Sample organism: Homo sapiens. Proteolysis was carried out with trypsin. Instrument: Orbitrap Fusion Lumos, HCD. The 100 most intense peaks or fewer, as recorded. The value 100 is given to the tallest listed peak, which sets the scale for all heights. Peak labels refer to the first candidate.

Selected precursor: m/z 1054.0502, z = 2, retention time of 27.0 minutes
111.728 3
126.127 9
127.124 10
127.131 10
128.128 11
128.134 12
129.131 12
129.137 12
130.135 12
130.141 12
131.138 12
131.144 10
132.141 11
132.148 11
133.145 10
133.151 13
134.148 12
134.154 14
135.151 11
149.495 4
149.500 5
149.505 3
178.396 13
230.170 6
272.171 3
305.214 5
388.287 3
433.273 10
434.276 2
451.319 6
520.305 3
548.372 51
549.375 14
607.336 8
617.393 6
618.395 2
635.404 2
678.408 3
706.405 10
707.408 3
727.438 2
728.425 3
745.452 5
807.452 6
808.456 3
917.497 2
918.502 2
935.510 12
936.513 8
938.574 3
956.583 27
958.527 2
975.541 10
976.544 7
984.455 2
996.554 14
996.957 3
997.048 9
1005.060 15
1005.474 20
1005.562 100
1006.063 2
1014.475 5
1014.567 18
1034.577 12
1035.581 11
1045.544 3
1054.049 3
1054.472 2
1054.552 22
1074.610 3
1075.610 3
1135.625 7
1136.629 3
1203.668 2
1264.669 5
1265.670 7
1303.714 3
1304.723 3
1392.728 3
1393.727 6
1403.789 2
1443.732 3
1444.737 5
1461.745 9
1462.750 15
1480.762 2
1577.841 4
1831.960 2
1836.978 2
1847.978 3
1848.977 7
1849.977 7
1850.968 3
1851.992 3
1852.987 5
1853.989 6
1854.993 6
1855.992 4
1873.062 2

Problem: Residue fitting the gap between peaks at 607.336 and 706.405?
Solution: Peak-to-peak difference 99.069; matches valine (V), residue mass 99.068.

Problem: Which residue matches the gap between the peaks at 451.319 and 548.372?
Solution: The gap is 97.053, which matches proline (P), residue mass 97.053.

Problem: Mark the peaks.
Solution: y1 451.319, y2 548.372, b1 433.273, b2 520.305, b3 607.336, b4 706.405, b5 807.452, b6 935.510, b7 1034.577, b8 1135.625, b9 1264.669, b10 1392.728, y3-H3PO4 617.393, y4-H3PO4 745.452, y6-H3PO4 975.541, y7-H3PO4 1074.610, y9-H3PO4 1303.714, b6-H2O 917.497, b11-H3PO4 1461.745, a4 678.408, precursor-H3PO4++ 1005.060, precursor-NH3++ 1045.544, precursor++ 1054.049, cleaved tag 305.214, reporter 126.127, reporter 127.124, reporter 127.131, reporter 128.128, reporter 128.134, reporter 129.131, reporter 129.137, reporter 130.135, reporter 130.141, reporter 131.138, reporter 131.144, reporter 132.141, reporter 132.148, reporter 133.145, reporter 133.151, reporter 134.148, reporter 134.154, reporter 135.151, b1 isotope 434.276, y2 isotope 549.375, y3-H3PO4 isotope 618.395, b4 isotope 707.408, b5 isotope 808.456, b6-H2O isotope 918.502, b6 isotope 936.513, y6-H3PO4 isotope 976.544, b7 isotope 1035.581, y7-H3PO4 isotope 1075.610, b8 isotope 1136.629, b9 isotope 1265.670, y9-H3PO4 isotope 1304.723, b10 isotope 1393.727, b11-H3PO4 isotope 1462.750

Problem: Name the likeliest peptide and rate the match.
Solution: [TMTpro]-QSSVTQVTEQS[Phospho]PK[TMTpro]
Confidence: very high, 99%

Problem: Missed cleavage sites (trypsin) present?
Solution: It has none.